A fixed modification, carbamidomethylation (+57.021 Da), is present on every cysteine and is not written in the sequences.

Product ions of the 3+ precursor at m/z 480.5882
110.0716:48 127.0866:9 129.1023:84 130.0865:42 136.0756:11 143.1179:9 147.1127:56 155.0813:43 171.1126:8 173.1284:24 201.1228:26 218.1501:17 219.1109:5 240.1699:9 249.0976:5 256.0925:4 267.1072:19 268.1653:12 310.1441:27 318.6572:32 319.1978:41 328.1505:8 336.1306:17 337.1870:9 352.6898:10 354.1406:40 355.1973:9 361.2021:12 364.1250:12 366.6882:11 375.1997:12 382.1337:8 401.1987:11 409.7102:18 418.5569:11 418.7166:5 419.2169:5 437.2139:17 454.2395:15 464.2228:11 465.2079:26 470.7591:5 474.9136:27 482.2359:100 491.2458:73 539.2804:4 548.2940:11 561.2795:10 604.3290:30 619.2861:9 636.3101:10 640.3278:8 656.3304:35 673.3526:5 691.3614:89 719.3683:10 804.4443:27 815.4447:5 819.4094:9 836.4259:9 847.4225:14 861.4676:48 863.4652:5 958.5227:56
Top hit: KSEHPGLSIGDTAK
Conf.: high
Molecular formula: C61H102N18O22
Precursor error: +0.8 ppm
Bond coverage: 11 of 13
Source protein: High mobility group protein B2 (HMGB2, P26583)
Protein positions: 114-127
Taxon: Homo sapiens
Precursor neutral mass: 1438.743 Da
Order not fixed by the main ion series: S2-E3, G10-D11
Fragment annotation:
| m/z | ion |
|---|---|
| 147.1127 | y1 |
| 218.1501 | y2 |
| 319.1978 | y3 |
| 491.2458 | y5 |
| 604.3290 | y6 |
| 691.3614 | y7 |
| 804.4443 | y8 |
| 861.4676 | y9 |
| 958.5227 | y10 |
| 548.2940 | y11++ |
| 656.3304 | y13++ |
| 482.2359 | b4 |
| 636.3101 | b6 |
| 318.6572 | b6++ |
| 375.1997 | b7++ |
| 836.4259 | b8 |
| 418.7166 | b8++ |
| 561.2795 | b11++ |
| 129.1023 | y1-H2O |
| 130.0865 | y1-NH3 |
| 201.1228 | y2-NH3 |
| 673.3526 | y7-H2O |
| 470.7591 | y10-H2O++ |
| 328.1505 | b3-NH3 |
| 464.2228 | b4-H2O |
| 465.2079 | b4-NH3 |
| 619.2861 | b6-NH3 |
| 310.1441 | b6-NH3++ |
| 366.6882 | b7-NH3++ |
| 409.7102 | b8-H2O++ |
| 454.2395 | a4 |
| 474.9136 | parent-NH3+++ |
| 127.0866 | internal PG-CO |
| 143.1179 | internal GL-CO |
| 155.0813 | internal PG |
| 171.1126 | internal GL |
| 249.0976 | internal EH-H2O |
| 267.1072 | internal EH |
| 268.1653 | internal PGL |
| 336.1306 | internal SEH-H2O |
| 354.1406 | internal SEH |
| 355.1973 | internal PGLS |
| 110.0716 | immonium H |

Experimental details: The biological source of the sample is Homo sapiens. Recorded for this sample: run type: fraction series; strain: Hep3B; material: cells; health: hepatocellular carcinoma; method: Q Exactive, data-dependent LC-MS/MS; fraction: fraction 22. Fragmentation mode: HCD.